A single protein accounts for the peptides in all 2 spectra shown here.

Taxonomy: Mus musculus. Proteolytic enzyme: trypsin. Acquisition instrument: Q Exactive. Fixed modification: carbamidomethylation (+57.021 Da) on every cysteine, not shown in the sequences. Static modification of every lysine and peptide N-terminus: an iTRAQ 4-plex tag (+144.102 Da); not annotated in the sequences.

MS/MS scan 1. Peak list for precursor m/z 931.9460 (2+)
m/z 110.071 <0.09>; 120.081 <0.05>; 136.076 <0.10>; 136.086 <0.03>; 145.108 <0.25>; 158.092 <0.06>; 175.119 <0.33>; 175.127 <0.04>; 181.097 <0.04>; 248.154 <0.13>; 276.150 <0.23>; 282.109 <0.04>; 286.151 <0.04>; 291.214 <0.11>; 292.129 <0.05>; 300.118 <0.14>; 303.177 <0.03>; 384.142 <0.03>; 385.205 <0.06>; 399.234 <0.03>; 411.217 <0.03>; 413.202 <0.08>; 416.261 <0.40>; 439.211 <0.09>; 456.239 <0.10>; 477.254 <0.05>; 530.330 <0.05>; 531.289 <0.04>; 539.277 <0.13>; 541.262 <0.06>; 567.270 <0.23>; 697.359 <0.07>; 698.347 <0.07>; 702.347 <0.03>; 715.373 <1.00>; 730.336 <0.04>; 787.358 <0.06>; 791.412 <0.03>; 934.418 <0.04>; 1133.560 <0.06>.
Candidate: MYQYGFVDPSDLQR, 99%
Labelled peaks:
Imm-F: 120.081
Imm-Y: 136.076
intact tag: 145.108
y1-NH3: 158.092
y1: 175.119
a1: 248.154
b1: 276.150
int. DPS-H2O: 282.109
y2-NH3: 286.151
int. YQ: 292.129
int. DPS: 300.118
y2: 303.177
y3-NH3: 399.234
a2: 411.217
int. PSDL: 413.202
y3: 416.261
b2: 439.211
y4: 531.289
a3: 539.277
int. PSDLQ: 541.262
b3: 567.270
y6-H2O: 697.359
y6-NH3: 698.347
y6: 715.373
b4: 730.336
b5: 787.358
b6: 934.418
y10: 1133.560

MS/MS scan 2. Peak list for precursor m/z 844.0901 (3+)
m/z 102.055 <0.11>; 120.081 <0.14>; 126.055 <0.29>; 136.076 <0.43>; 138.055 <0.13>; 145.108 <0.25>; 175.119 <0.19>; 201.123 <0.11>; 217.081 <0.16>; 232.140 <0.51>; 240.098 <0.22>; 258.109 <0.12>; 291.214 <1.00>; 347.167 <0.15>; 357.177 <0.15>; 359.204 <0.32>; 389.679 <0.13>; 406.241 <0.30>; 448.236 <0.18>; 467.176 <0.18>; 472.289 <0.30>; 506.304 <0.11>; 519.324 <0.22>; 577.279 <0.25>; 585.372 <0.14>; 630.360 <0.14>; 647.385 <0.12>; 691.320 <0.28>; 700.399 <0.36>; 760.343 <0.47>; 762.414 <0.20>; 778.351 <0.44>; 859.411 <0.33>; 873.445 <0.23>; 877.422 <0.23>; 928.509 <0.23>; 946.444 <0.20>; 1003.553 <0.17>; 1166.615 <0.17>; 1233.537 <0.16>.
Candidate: ATMENSVSEASLYLQDQLDK, 99%
Labelled peaks:
Imm-E: 102.055
Imm-Y: 136.076
intact tag: 145.108
int. SL: 201.123
int. SE: 217.081
y1: 291.214
int. LQD: 357.177
y2: 406.241
b3: 448.236
y3: 519.324
b4: 577.279
y4-NH3: 630.360
y4: 647.385
b5: 691.320
b6-H2O: 760.343
y5: 762.414
b6: 778.351
b7-H2O: 859.411
y6-NH3: 873.445
b7: 877.422
b8-H2O: 946.444
y7: 1003.553
y8: 1166.615

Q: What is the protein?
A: Glutamine rich 2 (Qrich2, A0A140LIY9).